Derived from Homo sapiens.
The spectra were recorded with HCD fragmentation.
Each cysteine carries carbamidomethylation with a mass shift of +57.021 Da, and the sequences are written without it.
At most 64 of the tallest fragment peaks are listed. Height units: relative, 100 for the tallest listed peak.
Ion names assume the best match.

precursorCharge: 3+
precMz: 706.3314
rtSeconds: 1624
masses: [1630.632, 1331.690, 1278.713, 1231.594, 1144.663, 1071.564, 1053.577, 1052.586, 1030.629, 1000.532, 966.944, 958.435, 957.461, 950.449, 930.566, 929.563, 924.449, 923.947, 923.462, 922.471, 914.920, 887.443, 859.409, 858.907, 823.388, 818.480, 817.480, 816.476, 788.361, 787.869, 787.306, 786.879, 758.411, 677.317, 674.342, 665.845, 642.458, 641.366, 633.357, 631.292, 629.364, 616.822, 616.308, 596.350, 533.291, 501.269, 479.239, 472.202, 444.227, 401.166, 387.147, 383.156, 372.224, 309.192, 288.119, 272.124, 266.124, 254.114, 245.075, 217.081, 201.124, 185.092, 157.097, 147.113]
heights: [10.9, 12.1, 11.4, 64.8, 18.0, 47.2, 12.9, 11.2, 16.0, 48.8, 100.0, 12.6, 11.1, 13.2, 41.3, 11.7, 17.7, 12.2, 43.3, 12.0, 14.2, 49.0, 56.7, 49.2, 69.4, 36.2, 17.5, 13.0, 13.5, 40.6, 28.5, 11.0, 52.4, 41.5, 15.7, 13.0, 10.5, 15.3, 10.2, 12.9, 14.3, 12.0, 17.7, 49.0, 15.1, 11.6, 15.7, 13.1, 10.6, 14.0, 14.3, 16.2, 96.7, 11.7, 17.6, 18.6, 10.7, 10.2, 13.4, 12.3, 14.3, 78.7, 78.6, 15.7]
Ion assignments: y1 +K = 147.113, y3 +PQ = 372.224, y4 +E = 501.269, y5 +K = 629.364, y6 +E = 758.411, y7 +E = 887.443, y7²⁺ = 444.227, y8 +L = 1000.532, y9 +A = 1071.564, y10 +C = 1231.594, y10²⁺ = 616.308, y11²⁺ +V = 665.845, y13²⁺ +DE = 787.869, y14²⁺ +A = 823.388, y15²⁺ +A = 858.907, y17²⁺ +SE = 966.944, y18³⁺ +P = 677.317, b2 +SP = 185.092, b3 +S = 272.124, b4 +E = 401.166, b5 +A = 472.202, b8 +ADE = 787.306, y16-NH3²⁺ = 914.920, y17-NH3²⁺ = 958.435, b3-H2O = 254.114, b4-H2O = 383.156, a2 = 157.097, internal SE = 217.081, internal DE = 245.075, internal SEA = 288.119, y15²⁺+i = 859.409
Best candidate: SPSEAADEVCALEEKEPQK
P(correct): 0.99
Competing matches: n/a
Modified residues: only the fixed ones | Elemental formula: C87H141N23O36S | Theoretical neutral mass: 2115.9630 Da | Precursor mass error: +4.4 ppm | Matched intensity: 67% | From protein: Ran-binding protein 3 (RANBP3, Q9H6Z4) | Residues: 219-237 | Protein's organism: Homo sapiens | Neutral mass: 2115.972 Da | Stretches of unproven order: D7-E8, P17-Q18